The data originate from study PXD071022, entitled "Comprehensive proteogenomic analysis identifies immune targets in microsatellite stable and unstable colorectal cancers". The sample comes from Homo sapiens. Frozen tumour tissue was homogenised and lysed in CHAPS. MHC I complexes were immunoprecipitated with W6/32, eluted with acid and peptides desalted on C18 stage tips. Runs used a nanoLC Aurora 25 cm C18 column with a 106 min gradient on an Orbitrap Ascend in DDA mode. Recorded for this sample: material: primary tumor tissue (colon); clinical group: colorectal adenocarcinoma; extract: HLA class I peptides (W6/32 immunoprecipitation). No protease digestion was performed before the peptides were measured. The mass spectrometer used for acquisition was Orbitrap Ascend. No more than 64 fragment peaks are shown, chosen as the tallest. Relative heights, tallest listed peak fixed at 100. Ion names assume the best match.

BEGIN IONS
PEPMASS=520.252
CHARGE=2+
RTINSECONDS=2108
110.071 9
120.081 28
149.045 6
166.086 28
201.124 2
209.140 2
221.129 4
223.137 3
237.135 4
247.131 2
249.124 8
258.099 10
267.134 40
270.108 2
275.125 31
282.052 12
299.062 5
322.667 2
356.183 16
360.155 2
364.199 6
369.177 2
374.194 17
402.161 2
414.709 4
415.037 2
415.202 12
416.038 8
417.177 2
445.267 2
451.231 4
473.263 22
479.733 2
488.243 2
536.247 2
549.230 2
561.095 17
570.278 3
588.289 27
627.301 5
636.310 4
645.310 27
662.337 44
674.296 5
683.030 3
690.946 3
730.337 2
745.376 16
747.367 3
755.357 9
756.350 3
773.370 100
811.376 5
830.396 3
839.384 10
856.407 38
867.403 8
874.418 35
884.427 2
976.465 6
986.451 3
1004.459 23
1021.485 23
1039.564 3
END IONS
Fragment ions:
ion	m/z
b7+	773.370
y2+	267.134
b8-H2O+	856.407
b8+	874.418
b2+	275.125
y1+	166.086
immonium F	120.081
b6+	645.310
b5+	588.289
b4+	473.263
b3+	374.194
b3-H2O+	356.183
a7+	745.376
b7-H2O+	755.357
immonium H	110.071
y2-H2O+	249.124
b6-H2O+	627.301
b4++	237.135
internal-HVVD	451.231
y7-H2O+	747.367
b7-NH3+	756.350
b5-H2O+	570.278
a4+	445.267
a2+	247.131
y8-H2O+	884.427
y5-H2O+	549.230
internal-DGQT	402.161
Putative IDs:
1. HHVVDGQTF, probability 99%
Modified residues: none; Elemental formula: C46H66N14O14; Share of listed intensity explained: 65%; Source protein: Nuclear receptor subfamily 4 group A member 2 (NR4A2, P43354); Protein positions: 210-218; Taxon: Homo sapiens; Neutral mass: 1038.489 Da